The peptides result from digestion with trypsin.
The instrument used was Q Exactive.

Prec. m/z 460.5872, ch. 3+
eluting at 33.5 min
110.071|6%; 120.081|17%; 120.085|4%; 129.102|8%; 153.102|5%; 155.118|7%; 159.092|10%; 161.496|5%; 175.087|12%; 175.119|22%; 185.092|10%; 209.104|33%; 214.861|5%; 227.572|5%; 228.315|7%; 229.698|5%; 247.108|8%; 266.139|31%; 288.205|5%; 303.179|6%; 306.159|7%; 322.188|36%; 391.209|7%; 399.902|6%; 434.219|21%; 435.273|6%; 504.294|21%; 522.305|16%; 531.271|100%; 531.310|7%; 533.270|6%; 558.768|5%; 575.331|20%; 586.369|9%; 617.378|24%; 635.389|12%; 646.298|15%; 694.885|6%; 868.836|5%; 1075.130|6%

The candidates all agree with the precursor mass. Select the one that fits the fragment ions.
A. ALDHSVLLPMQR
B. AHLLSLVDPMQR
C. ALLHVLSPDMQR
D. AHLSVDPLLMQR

Choice B, AHLLSLVDPMQR.

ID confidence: 99%
Fragment assignments: 175.12 y1 | 303.18 y2 | 434.22 y3 | 531.27 y4 | 266.14 y4²⁺ | 646.30 y5 | 209.10 b2 | 322.19 b3 | 435.27 b4 | 522.31 b5 | 635.39 b6 | 504.29 b5-H2O | 617.38 b6-H2O | 110.07 imm. H